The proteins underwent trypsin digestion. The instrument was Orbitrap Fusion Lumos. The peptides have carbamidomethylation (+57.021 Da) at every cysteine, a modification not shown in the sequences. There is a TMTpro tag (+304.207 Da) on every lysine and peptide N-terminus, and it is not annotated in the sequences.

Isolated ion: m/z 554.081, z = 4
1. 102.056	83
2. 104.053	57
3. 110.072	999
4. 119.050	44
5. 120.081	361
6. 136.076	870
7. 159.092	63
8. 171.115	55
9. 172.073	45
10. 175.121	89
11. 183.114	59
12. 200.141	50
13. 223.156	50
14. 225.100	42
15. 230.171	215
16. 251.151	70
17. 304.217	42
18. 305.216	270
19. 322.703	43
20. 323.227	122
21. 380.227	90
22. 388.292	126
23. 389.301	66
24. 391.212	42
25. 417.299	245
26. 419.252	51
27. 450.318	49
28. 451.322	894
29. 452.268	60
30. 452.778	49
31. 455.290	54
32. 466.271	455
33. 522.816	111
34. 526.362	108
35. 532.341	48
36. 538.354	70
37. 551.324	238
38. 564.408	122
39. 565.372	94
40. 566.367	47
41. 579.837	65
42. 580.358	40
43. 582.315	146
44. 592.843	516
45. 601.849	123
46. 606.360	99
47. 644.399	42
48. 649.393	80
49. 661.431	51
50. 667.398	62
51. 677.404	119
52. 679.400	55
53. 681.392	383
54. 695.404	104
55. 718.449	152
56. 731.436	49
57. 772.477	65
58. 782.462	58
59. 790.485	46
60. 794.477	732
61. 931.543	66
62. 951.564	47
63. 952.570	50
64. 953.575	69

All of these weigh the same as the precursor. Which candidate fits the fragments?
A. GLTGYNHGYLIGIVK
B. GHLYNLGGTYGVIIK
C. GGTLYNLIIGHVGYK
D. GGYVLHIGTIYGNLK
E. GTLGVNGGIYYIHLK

Candidate D, GGYVLHIGTIYGNLK. The b and y ions that match come to 2 for A, 4 for B, 2 for C, 9 for D and 2 for E.

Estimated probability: 99%
Annotation: 110.07 -> immonium H; 136.08 -> immonium Y; 171.12 -> IG internal; 172.07 -> GN internal; 223.16 -> LH-CO internal; 251.15 -> LH internal; 305.22 -> cleaved tag; 451.32 -> y(1); 466.27 -> b(6) 2+; 522.82 -> b(7) 2+; 551.32 -> b(8) 2+; 564.41 -> y(2); 592.84 -> b(9)-H2O 2+; 601.85 -> b(9) 2+; 681.39 -> b(4); 718.45 -> y(4)-NH3; 794.48 -> b(5); 931.54 -> b(6)